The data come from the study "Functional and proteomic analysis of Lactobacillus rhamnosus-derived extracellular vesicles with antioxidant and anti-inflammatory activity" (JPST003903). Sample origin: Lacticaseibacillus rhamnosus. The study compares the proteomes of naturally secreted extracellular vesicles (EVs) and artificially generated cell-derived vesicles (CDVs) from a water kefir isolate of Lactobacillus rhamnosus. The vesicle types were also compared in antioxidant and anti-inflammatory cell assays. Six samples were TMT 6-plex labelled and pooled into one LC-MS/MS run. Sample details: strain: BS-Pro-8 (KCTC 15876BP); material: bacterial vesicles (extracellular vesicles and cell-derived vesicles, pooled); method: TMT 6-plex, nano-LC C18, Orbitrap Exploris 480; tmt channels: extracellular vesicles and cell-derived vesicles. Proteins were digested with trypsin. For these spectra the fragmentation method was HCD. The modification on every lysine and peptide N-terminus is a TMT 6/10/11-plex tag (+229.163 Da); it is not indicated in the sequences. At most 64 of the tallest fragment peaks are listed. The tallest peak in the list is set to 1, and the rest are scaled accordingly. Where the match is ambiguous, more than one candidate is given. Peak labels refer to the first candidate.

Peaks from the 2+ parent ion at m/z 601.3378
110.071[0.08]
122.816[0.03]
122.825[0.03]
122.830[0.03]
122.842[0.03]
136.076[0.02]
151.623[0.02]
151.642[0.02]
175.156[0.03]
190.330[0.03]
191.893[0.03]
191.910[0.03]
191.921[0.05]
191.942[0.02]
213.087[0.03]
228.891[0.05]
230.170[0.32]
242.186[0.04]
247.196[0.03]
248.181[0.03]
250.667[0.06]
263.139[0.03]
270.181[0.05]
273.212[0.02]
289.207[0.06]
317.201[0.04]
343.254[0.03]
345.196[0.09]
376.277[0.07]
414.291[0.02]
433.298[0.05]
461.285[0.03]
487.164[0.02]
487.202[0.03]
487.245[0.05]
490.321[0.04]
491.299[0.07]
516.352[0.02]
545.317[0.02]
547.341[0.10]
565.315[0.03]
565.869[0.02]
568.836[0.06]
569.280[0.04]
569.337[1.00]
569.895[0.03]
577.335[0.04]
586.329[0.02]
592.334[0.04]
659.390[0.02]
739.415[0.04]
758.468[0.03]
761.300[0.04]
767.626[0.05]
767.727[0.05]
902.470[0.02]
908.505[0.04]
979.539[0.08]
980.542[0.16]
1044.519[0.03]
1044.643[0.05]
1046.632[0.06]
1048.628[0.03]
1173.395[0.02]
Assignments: {"y1 +K": 376.277, "y2 +G": 433.298, "y3 +G": 490.321, "b1 +S": 317.201, "b3 +FT": 565.315, "a1": 289.207, "precursor-CH4SO 2+": 569.337, "precursor-H2O 2+": 592.334, "tag ion": 230.170}
Match: SFTM[Oxidation]GGK
Confidence: good
Mods: oxidation on M4 | Share of listed intensity explained: 43% | Cleavages seen: 5 of 6 | Precursor neutral mass: 1200.661 Da